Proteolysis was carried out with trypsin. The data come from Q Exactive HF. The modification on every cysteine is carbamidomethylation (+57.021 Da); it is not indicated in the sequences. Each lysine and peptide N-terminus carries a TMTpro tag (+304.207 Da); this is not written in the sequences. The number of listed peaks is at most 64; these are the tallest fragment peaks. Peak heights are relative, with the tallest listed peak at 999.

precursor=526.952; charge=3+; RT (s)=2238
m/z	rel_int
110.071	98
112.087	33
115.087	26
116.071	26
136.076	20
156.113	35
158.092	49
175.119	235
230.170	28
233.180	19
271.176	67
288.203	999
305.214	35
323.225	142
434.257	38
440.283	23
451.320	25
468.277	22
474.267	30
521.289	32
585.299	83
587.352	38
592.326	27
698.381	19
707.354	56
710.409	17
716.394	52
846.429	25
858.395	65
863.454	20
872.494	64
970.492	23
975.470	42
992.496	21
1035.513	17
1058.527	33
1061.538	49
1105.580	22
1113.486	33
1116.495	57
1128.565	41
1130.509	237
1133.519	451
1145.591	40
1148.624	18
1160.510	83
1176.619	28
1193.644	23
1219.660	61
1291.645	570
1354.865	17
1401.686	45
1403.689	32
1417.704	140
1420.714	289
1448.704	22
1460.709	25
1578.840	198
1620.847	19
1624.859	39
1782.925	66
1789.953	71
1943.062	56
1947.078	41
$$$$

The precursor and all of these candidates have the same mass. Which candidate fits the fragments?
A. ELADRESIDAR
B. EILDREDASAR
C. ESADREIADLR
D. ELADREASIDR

C; ESADREIADLR.

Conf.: firm
Annotation:
288.203  y2
1291.645  b9
175.119  y1
1578.840  precursor
271.176  y2-NH3
872.494  y7
707.354  b4
716.394  y6
158.092  y1-NH3
975.470  b6-NH3
1128.565  y10-NH3
1145.591  y10
587.352  y5
434.257  b1
305.214  tag ion
112.087  imm(R-NH3)
521.289  b2
474.267  y4
1176.619  b8
592.326  b3
846.429  b5-NH3
970.492  y8-NH3
1105.580  b7
992.496  b6
863.454  b5
698.381  y6-H2O
1148.624  a8